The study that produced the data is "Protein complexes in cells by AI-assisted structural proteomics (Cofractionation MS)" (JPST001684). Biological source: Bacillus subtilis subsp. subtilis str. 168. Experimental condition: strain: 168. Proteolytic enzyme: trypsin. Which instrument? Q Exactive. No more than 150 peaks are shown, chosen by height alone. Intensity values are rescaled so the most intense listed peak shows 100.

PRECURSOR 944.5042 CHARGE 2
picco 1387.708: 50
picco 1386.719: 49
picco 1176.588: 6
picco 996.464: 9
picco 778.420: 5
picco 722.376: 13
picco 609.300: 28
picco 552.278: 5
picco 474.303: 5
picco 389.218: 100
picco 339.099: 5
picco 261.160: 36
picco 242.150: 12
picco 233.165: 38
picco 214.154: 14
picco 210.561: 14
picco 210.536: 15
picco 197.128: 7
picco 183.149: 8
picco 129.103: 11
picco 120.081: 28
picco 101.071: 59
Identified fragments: 552.278 is y5, 609.300 is y6, 722.376 is y7, 1176.588 is y10, 1386.719 is y12, 261.160 is b2, 389.218 is b3, 129.103 is y1-H2O, 996.464 is y9-NH3, 233.165 is a2, 214.154 is int. LQ-CO, 242.150 is int. LQ, 101.071 is Imm-Q, 120.081 is Imm-F
Top hit: FLQIPLYQYLGGFNSK 0.90
PTMs: none
Molecular formula: C92H134N20O23
Theoretical neutral mass: 1886.9931 Da
Error: +0.4 ppm
Cleavages seen: 7 of 15
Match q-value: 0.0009
Protein: Enolase (eno, P37869)